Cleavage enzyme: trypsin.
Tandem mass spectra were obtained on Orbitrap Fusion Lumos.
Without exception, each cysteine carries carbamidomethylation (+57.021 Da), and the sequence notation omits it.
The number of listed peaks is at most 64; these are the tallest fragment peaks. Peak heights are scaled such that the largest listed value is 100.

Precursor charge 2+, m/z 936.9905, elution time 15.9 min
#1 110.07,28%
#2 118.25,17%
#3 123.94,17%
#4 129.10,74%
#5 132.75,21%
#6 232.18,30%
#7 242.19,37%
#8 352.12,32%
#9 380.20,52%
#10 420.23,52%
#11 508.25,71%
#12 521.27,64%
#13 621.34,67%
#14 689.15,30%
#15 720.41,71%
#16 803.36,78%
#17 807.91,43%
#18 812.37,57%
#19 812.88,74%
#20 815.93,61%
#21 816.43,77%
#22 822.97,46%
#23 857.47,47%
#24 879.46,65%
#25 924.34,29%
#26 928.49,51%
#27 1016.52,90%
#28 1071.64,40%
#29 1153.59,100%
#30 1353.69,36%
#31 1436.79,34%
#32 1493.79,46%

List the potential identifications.
IEHGALVHHSGTITCLK, high

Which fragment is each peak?
110.07: imm. H
129.10: y1-H2O
242.19: y2-H2O
380.20: b3
420.23: y3
508.25: b5
521.27: y4
621.34: b6
720.41: b7
815.93: y15++
816.43: y15++ isotope
857.47: b8
879.46: y8
928.49: precursor-NH3++
1016.52: y9
1153.59: y10
1436.79: y13
1493.79: y14

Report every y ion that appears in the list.
y3, y4, y8, y9, y10, y13, y14 and y15.

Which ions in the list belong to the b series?
b3, b5, b6, b7 and b8.

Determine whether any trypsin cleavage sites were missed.
Count: 0.

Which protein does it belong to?
p21-activated protein kinase-interacting protein 1 (PAK1IP1, Q9NWT1), residues 73 to 89.